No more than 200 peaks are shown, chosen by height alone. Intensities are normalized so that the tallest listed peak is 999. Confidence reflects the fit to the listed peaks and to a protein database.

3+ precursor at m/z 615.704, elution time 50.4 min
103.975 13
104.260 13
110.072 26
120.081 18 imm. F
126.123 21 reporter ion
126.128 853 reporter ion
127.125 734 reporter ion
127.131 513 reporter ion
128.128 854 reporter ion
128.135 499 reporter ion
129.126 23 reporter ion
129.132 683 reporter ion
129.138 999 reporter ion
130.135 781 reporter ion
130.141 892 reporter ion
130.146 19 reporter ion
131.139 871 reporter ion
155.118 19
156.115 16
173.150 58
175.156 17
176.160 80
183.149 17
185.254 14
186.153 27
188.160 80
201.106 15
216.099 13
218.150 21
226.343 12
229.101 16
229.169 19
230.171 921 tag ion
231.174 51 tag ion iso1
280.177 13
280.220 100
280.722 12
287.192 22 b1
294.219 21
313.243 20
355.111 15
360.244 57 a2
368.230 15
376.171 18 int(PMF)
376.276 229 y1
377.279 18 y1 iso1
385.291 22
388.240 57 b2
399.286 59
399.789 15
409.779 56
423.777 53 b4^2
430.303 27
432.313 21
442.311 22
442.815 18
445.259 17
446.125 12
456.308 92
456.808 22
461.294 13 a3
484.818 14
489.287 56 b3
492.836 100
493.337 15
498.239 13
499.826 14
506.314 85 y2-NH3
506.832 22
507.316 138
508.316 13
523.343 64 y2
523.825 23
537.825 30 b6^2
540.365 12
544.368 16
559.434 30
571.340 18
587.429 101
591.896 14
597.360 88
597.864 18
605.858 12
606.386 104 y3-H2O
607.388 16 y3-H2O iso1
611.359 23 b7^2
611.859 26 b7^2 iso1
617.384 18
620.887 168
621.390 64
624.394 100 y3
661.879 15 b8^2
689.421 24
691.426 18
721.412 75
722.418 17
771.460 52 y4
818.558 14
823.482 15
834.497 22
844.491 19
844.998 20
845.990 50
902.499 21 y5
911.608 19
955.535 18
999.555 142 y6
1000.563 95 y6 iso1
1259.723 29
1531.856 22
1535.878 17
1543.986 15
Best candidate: [TMT6plex]-GTTK[TMT6plex]PMFTFK[TMT6plex]
Probability: 0.99
PTMs: a TMT 6/10/11-plex tag on the N-terminus, a TMT 6/10/11-plex tag on K4 and a TMT 6/10/11-plex tag on K10
Theoretical neutral mass: 1844.0839 Da
Intensity explained: 81%
Bonds covered: 9 of 9
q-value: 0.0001
Observed mass: 1844.090 Da
Probable co-eluting peptide: [TMT6plex]-K[TMT6plex]PLNTLDVMK[TMT6plex]/3 at m/z 616.05, with y2 at 507.32 | y4 at 721.41 | y5 at 834.50 | b4 at 911.61 | y9 at 1259.72

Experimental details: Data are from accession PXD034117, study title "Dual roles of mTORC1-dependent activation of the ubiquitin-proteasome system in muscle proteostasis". In terms of species, the sample is from Mus musculus. Conditions of this sample: material: skeletal muscle. Digestion: trypsin. The spectra were recorded on Q Exactive HF.